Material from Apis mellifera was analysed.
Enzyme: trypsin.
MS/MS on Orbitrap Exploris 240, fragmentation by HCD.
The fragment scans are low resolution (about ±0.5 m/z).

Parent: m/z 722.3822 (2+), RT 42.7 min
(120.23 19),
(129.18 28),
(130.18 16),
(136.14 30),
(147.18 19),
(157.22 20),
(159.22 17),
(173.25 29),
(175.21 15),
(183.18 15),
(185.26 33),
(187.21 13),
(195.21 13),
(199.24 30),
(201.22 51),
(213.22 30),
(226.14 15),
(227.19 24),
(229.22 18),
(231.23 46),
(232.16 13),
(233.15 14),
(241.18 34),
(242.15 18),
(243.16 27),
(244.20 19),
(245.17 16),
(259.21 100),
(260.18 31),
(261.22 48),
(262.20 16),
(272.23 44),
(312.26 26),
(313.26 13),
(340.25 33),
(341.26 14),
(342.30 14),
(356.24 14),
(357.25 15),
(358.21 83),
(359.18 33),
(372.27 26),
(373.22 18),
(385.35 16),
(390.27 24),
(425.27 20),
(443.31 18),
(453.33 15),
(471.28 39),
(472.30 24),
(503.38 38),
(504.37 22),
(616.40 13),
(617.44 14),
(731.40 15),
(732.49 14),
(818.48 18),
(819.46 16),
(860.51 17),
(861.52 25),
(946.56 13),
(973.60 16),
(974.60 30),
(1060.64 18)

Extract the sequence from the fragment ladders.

The neutral mass calculated from the precursor m/z 722.3822 and charge 2+ is 1442.750 Da.

y series (read from the C-terminus; start 19.018, water plus a proton):
y1 147.18: +128.16 = K/Q
y2 261.22: +114.04 = N
y3 390.27: +129.05 = E
y4 503.38: +113.11 = L/I
y5 616.40: +113.02 = L/I
y6 731.40: +115.00 = D
y7 860.51: +129.11 = E
y8 973.60: +113.09 = L/I
From the last y ion to the intact peptide (MH+): 470.16 = an unread stretch

b series, read from the N-terminus, beginning at a proton (1.007):
b2 259.21: +258.20 = a gap consistent with E + E
b3 358.21: +99.00 = V
b4 471.28: +113.07 = L/I

Together the steps give (258.20 Da)VLLEDLLEN(K/Q), with each open stretch written as its mass. Any L could be I.

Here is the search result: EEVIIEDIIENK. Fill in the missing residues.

258.20 Da is EE, whose residues add up to 258.085.
Its calculated mass is 1442.750 Da, and the precursor gives 1442.750.

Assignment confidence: 99%
Interpreted peaks:
147.18 → y1
261.22 → y2
390.27 → y3
503.38 → y4
616.40 → y5
731.40 → y6
860.51 → y7
973.60 → y8
259.21 → b2
358.21 → b3
471.28 → b4
129.18 → y1-H2O
243.16 → y2-H2O
372.27 → y3-H2O
241.18 → b2-H2O
340.25 → b3-H2O
453.33 → b4-H2O
231.23 → a2
443.31 → a4